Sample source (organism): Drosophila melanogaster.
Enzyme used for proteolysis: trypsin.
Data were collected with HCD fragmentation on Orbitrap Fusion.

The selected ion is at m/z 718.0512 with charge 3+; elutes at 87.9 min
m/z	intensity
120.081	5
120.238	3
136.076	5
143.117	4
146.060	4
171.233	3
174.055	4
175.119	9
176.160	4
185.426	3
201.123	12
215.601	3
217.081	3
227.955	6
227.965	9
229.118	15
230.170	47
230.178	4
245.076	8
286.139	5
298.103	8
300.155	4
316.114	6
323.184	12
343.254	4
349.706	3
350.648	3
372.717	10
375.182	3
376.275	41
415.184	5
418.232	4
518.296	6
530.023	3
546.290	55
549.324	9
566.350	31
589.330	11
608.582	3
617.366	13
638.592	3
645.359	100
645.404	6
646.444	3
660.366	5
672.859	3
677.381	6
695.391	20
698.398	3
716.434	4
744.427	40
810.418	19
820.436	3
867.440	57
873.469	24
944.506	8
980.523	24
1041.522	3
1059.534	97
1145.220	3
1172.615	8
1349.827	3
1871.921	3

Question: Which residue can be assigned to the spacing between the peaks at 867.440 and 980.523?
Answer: Difference 113.083, in line with leucine or isoleucine (L/I) (residue mass 113.084).

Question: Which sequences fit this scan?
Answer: (+229.16)-MGQVVEADILGDEW(+3.99)K(+229.16) (confidence 90%)

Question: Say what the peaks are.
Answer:
int. VE-CO: 201.12
int. DE-CO: 217.08
int. VE: 229.12
tag ion: 230.17
int. DE: 245.08
int. LGD: 286.14
int. EAD-H2O: 298.10
int. VEA: 300.16
int. EAD: 316.11
y_1+: 376.28
int. VEAD: 415.18
b_2+: 418.23
a_3+: 518.30
b_3+: 546.29
y_2-NH3+: 549.32
y_2+: 566.35
a_4+: 617.37
b_4+: 645.36
y_3-H2O+: 677.38
y_3+: 695.39
a_5+: 716.43
b_5+: 744.43
y_4+: 810.42
y_5+: 867.44
b_6+: 873.47
b_7+: 944.51
y_6+: 980.52
b_8-H2O+: 1041.52
b_8+: 1059.53
b_9+: 1172.62

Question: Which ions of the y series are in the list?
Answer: y1, y2, y3, y4, y5 and y6.

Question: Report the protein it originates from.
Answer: Small ribosomal subunit protein eS6 (RpS6, P29327), residues 32 to 46 (not unique: other genes encoding it, 1).

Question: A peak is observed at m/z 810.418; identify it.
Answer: The ion at m/z 810.418 is y_4+, corresponding to the last 4 residues (DEWK), charge 1+.